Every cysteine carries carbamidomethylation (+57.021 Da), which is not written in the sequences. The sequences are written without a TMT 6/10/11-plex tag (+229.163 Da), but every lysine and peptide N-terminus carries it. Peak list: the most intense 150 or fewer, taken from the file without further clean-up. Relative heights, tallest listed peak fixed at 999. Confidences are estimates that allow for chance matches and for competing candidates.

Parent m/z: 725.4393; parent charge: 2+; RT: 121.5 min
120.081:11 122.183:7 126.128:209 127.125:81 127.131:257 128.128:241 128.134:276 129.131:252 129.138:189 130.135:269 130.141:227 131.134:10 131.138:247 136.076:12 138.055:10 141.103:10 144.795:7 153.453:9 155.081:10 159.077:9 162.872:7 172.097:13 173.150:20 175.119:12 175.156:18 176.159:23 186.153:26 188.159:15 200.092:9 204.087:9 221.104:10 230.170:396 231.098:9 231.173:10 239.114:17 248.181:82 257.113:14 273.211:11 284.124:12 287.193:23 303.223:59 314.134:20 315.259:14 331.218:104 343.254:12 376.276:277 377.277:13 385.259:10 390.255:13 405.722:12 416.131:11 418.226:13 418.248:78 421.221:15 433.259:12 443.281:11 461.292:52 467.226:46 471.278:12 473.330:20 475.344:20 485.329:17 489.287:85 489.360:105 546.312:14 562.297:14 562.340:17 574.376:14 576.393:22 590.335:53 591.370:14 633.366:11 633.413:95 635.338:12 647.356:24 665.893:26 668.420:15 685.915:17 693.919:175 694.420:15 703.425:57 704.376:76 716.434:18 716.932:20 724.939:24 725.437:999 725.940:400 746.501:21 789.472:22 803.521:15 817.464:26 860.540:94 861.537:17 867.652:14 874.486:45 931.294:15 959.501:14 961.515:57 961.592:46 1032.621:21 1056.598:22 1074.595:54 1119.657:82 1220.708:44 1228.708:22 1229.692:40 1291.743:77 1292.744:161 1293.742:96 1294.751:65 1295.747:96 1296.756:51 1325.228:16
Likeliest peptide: TSATGGLGSIK [99%]
Monoisotopic mass: 1448.8604 Da
Precursor mass error: +2.5 ppm
Bonds covered: 10 of 10
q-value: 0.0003
Protein match: Neurofibromin (NF1, P21359)
Protein positions: 2017-2027
Organism: Homo sapiens
Measured neutral mass: 1448.864 Da
Annotation: y1 = 376.276 | y2 = 489.360 | y3 = 576.393 | y4 = 633.413 | y5 = 746.501 | y6 = 803.521 | y7 = 860.540 | y8 = 961.592 | y9 = 1032.621 | y10 = 1119.657 | b1 = 331.218 | b2 = 418.248 | b3 = 489.287 | b4 = 590.335 | b5 = 647.356 | b6 = 704.376 | b7 = 817.464 | b8 = 874.486 | b9 = 961.515 | b10 = 1074.595 | b3-H2O = 471.278 | b10-H2O = 1056.598 | a1 = 303.223 | a2 = 390.255 | a3 = 461.292 | a4 = 562.340 | a7 = 789.472 | p-H2O^2+ = 716.434 | p^2+ = 725.437 | int(SA) = 159.077 | intact tag = 230.170 | tag reporter = 126.128 | tag reporter = 127.125 | tag reporter = 127.131 | tag reporter = 128.128 | tag reporter = 128.134 | tag reporter = 129.131 | tag reporter = 129.138 | tag reporter = 130.135 | tag reporter = 130.141 | tag reporter = 131.134 | tag reporter = 131.138 | intact tag isotope = 231.173 | y1 isotope = 377.277 | p-H2O^2+ isotope = 716.932 | p^2+ isotope = 725.940 | y7 isotope = 861.537

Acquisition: The sample originates from Homo sapiens. Conditions of this sample: material: lung tissue; clinical group: never-smoker lung adenocarcinoma without EGFR or ALK alteration; extract: tryptic peptides, high-pH reversed-phase fraction, global proteome; fraction: 11. Protein cleavage by trypsin. Spectra were acquired by HCD fragmentation; the instrument was Q Exactive.